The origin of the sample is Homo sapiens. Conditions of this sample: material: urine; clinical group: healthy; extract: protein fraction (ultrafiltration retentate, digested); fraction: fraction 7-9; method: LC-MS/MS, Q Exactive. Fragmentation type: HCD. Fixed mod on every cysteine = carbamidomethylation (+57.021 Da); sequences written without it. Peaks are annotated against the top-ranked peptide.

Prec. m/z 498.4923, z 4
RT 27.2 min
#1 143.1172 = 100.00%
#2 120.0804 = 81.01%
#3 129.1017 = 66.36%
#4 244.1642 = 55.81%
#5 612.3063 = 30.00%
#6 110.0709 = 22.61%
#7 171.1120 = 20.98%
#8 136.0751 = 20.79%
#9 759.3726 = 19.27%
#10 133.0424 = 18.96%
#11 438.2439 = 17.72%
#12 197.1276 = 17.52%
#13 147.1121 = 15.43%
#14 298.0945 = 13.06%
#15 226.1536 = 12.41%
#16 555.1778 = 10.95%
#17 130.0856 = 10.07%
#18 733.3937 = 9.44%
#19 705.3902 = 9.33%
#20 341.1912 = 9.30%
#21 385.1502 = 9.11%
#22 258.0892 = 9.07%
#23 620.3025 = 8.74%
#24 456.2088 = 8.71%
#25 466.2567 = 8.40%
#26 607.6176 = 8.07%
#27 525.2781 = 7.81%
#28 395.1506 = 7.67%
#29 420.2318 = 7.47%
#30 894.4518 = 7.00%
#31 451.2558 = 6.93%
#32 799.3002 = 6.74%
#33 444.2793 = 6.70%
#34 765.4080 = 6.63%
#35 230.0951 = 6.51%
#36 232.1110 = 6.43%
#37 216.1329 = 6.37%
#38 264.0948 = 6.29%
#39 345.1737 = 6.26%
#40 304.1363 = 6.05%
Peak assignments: H immonium = 110.0709 | F immonium = 120.0804 | y1-H2O = 129.1017 | y1-NH3 = 130.0856 | C(cam) immonium = 133.0424 | Y immonium = 136.0751 | a2 = 143.1172 | y1 = 147.1121 | b2 = 171.1120 | y2-H2O = 226.1536 | int. PC-CO = 230.0951 | y2 = 244.1642 | int. PC = 258.0892 | int. CH = 298.0945 | int. PCH = 395.1506 | y4 = 444.2793 | int. PCHC = 555.1778 | y15+++ = 607.6176 | y7 = 765.4080 | int. PCHCPF = 799.3002 | y8 = 894.4518
Candidate peptides: {"GLPCHCPFKEGTYSLPK": "high, 90%"}
PTMs: only the fixed ones
Formula: C89H135N23O25S2
Theoretical neutral mass: 1989.9441 Da
Precursor error: -2.0 ppm
Share of listed intensity explained: 72%
Bonds covered: 6 of 16
Protein match: Ganglioside GM2 activator (GM2A, P17900)
Protein positions: 133-149
Organism: Homo sapiens
Neutral mass: 1989.940 Da
Residues the ladder does not order: G1-L2, P3-K9, G11-Y13, S14-L15